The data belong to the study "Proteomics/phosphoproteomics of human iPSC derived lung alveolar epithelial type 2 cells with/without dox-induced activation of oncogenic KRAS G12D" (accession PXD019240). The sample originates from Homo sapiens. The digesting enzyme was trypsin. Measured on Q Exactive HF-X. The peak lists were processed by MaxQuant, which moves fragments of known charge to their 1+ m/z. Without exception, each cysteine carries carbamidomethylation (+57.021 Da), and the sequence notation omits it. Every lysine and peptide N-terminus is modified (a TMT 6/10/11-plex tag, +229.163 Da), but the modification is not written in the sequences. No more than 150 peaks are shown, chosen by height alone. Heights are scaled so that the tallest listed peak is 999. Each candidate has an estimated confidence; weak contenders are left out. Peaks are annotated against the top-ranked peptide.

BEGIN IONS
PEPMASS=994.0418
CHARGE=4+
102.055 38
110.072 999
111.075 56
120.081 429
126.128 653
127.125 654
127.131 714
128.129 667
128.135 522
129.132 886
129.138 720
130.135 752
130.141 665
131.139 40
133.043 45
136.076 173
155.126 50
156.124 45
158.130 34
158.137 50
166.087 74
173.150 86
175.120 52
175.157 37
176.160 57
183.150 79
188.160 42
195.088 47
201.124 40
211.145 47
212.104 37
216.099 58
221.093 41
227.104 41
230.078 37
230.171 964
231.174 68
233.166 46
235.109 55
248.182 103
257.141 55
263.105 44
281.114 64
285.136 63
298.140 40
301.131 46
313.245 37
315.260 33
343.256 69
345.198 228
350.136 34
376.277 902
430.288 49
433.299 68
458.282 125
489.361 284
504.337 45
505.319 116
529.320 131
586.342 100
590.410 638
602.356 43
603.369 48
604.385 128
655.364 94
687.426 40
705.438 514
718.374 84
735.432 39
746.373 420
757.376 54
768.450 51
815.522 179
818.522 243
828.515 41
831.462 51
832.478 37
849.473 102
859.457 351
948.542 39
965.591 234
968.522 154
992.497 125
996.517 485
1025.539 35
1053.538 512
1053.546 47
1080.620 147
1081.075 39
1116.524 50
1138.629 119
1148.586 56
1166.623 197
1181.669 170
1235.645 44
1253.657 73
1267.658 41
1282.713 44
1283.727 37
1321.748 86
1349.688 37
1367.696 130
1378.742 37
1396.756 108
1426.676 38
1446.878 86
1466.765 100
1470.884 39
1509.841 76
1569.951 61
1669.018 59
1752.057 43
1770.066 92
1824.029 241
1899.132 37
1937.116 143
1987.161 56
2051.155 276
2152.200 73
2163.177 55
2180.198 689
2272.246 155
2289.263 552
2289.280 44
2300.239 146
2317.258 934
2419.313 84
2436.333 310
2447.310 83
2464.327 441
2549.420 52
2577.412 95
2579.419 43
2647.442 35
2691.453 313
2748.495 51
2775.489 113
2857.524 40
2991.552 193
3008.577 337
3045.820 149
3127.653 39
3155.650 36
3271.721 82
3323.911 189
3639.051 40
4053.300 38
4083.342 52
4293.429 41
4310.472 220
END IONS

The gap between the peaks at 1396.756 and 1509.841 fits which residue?
The two peaks differ by 113.085; this matches leucine or isoleucine (L/I), residue mass 113.084.

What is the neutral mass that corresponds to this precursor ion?
With 1.00728 as the proton mass, (m/z − 1.00728) × 4 = 3972.138 Da.

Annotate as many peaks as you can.
110.072: immonium H | 230.171: whole tag | 2317.258: b17 | 376.277: y1 | 129.132: reporter | 130.135: reporter | 129.138: reporter | 127.131: reporter | 2180.198: b16 | 128.129: reporter | 130.141: reporter | 127.125: reporter | 126.128: reporter | 590.410: y3 | 2289.263: a17 | 128.135: reporter | 705.438: y4 | 1053.538: b8 | 996.517: b7 | 2464.327: b18 | 120.081: immonium F | 746.373: b5 | 859.457: b6 | 3008.577: b23 | 2691.453: b20 | 2436.333: a18 | 489.361: y2 | 2051.155: b15 | 818.522: y5 | 1824.029: b13 | 965.591: y6 | 345.198: b1 | 1166.623: b9 | 2991.552: b23-NH3 | 1181.669: y8 | 968.522: a7 | 1080.620: y7 | 2300.239: b17-NH3 | 1937.116: b14 | 529.320: b3 | 1367.696: b11 | 458.282: b2 | 1138.629: a9 | 2775.489: b21-NH3 | 1396.756: y10 | 586.342: b4 | 1466.765: b12 | 2577.412: b19 | 718.374: a5 | 2447.310: b18-NH3 | 1509.841: y11 | 2152.200: a16 | 1253.657: b10 | 231.174: whole tag isotope | 285.136: internal HF | 216.099: internal NT | 111.075: immonium H isotope | 257.141: internal HF-CO | 235.109: internal DF-CO | 2163.177: b16-NH3 | 2549.420: a19 | 831.462: a6 | 430.288: a2 | 195.088: internal HG | 133.043: immonium C(cam) | 1235.645: b10-H2O | 1282.713: y9 | 263.105: internal DF | 687.426: y4-H2O | 131.139: reporter | 201.124: internal LS | 3127.653: a24 | 102.055: immonium E | 1283.727: y9 isotope | 1378.742: y10-H2O | 1349.688: b11-H2O | 3155.650: b24 | 1025.539: a8

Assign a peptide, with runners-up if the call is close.
DLAGCIHGLSNVKLNEHFLNTTDFLDTIK (99%)

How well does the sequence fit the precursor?
The calculated m/z equals 994.0420; accordingly, the error equals -0.2 ppm.

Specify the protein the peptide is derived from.
Isocitrate dehydrogenase [NADP], mitochondrial (IDH2, P48735), residues 414 to 442.

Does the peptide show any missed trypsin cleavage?
Yes; the enzyme missed 1, after K13.